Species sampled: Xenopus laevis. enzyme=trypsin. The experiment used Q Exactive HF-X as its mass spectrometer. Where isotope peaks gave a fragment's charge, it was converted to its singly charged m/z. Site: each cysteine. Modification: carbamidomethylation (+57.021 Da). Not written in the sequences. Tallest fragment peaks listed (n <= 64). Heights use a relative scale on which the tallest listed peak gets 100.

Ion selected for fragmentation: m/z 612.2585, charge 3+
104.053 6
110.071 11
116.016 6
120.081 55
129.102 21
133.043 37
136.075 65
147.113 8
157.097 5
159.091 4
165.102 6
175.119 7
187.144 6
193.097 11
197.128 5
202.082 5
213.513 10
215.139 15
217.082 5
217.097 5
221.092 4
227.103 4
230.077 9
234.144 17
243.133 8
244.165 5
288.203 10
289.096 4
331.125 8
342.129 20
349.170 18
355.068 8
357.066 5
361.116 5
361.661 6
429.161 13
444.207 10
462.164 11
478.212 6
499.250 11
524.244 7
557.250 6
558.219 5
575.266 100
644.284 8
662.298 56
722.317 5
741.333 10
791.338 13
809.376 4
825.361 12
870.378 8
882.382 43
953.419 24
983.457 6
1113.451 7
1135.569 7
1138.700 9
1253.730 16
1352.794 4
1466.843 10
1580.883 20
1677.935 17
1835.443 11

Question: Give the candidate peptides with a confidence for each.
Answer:
1. ITDNMFCAGYSPEDSK | very high, 99%

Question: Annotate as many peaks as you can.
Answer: 104.053 (imm. M) | 120.081 (imm. F) | 129.102 (y1-H2O) | 133.043 (imm. C(cam)) | 136.075 (imm. Y) | 147.113 (y1) | 187.144 (a2) | 193.097 (internal-GY-CO) | 197.128 (b2-H2O) | 202.082 (internal-DN-CO) | 215.139 (b2) | 217.082 (internal-TD) | 221.092 (internal-GY) | 227.103 (internal-PE) | 230.077 (internal-DN) | 234.144 (y2) | 289.096 (internal-CAG) | 331.125 (internal-TDN) | 342.129 (internal-PED) | 349.170 (y3) | 361.116 (internal-DNM) | 429.161 (internal-SPED) | 444.207 (b4) | 462.164 (internal-TDNM) | 478.212 (y4) | 558.219 (b5-NH3) | 575.266 (y5) | 644.284 (y6-H2O) | 662.298 (y6) | 722.317 (b6) | 825.361 (y7) | 882.382 (y8) | 953.419 (y9) | 1113.451 (y10)

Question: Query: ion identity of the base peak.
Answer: The ion observed at m/z 575.266 is y5. It represents the last 5 residues (PEDSK), charge 1+.

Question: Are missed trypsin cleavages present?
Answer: Missed sites: 0.